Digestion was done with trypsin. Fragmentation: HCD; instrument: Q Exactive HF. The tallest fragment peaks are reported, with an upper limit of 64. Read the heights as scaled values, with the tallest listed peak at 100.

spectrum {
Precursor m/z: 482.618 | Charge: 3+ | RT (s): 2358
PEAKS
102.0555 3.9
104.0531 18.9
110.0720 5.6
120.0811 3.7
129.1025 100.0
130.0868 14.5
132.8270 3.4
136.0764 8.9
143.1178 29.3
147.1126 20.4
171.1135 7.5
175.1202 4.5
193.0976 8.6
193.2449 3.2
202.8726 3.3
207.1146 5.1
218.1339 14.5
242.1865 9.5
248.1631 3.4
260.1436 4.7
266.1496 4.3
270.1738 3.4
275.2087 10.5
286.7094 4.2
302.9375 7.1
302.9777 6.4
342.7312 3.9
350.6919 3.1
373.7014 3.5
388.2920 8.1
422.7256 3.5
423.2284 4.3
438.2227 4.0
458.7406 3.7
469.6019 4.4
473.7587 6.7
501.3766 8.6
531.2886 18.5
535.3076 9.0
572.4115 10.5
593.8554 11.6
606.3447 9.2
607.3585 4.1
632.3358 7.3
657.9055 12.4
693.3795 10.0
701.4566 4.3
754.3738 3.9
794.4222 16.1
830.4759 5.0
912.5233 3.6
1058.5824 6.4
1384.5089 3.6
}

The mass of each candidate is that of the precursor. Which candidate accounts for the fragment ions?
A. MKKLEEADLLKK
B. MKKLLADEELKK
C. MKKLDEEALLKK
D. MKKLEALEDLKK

Option C. Count of matched b and y ions: 7 for A, 6 for B, 10 for C and 6 for D.

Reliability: 99%
Annotation: 102.0555 is immonium E, 104.0531 is immonium M, 129.1025 is y1-H2O, 130.0868 is y1-NH3, 147.1126 is y1, 260.1436 is b2, 275.2087 is y2, 286.7094 is y5^2+, 388.2920 is y3, 501.3766 is y4, 572.4115 is y5, 593.8554 is y10^2+, 657.9055 is y11^2+, 701.4566 is y6